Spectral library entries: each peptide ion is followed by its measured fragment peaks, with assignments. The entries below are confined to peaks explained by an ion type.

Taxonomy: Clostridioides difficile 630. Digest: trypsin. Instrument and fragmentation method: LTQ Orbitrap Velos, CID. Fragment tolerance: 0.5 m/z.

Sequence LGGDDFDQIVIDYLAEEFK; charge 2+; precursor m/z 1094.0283
m=623.4 i=131 = y5, m=720.4 i=99 = b7, m=736.4 i=109 = y6, m=737.5 i=57 = y6 13C, m=830.4 i=60 = b8-18, m=848.5 i=76 = b8, m=899.5 i=219 = y7, m=900.6 i=120 = y7 13C,
m=943.6 i=102 = b9-18, m=961.5 i=205 = b9, m=962.5 i=77 = b9 13C, m=1014.5 i=543 = y8, m=1015.6 i=266 = y8 13C, m=1042.6 i=59 = b10-18, m=1043.6 i=66 = b10-17, m=1060.5 i=266 = b10,
m=1061.6 i=143 = b10 13C, m=1127.7 i=519 = y9, m=1128.6 i=356 = y9 13C, m=1173.7 i=200 = b11, m=1174.7 i=73 = b11 13C, m=1226.7 i=999 = y10, m=1227.7 i=456 = y10 13C, m=1288.7 i=90 = b12,
m=1289.9 i=66 = b12 13C, m=1339.8 i=289 = y11, m=1340.9 i=155 = y11 13C, m=1467.9 i=169 = y12, m=1469.0 i=99 = y12 13C, m=1582.9 i=138 = y13, m=1584.0 i=79 = y13 13C, m=1635.9 i=58 = b15,
m=1730.0 i=73 = y14
Chance of being right: 99%

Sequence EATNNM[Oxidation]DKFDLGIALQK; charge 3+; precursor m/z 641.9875
m=459.3 i=185 = y4, m=525.3 i=214 = b9-18(2+), m=572.4 i=139 = y5, m=575.5 i=128 = y15(3+), m=591.7 i=114 = b10(2+), m=624.4 i=439 = y11(2+), m=629.6 i=999 = y6, m=630.5 i=479 = y6 13C,
m=668.0 i=166 = b12-18(2+), m=724.5 i=123 = y7-18 or b13-18(2+), m=742.5 i=208 = y7, m=755.2 i=99 = y13(2+), m=857.6 i=122 = y8, m=862.6 i=270 = y15(2+)
Chance of being right: 99%

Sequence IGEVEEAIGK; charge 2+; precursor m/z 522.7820
m=171.1 i=129 = b2, m=204.1 i=256 = y2, m=300.2 i=293 = b3, m=317.2 i=150 = y3, m=371.3 i=150 = a4 or y4-17, m=388.3 i=161 = y4, m=399.3 i=236 = b4, m=438.0 i=83 = y8(2+),
m=513.9 i=528 = precursor-18(2+), m=646.4 i=999 = y6, m=647.4 i=186 = y6 13C, m=728.4 i=174 = b7, m=745.4 i=826 = y7, m=746.4 i=176 = y7 13C, m=841.5 i=313 = b8, m=842.5 i=106 = b8 13C,
m=874.5 i=467 = y8, m=875.5 i=149 = y8 13C, m=931.5 i=824 = y9, m=932.5 i=246 = y9 13C
Chance of being right: 99%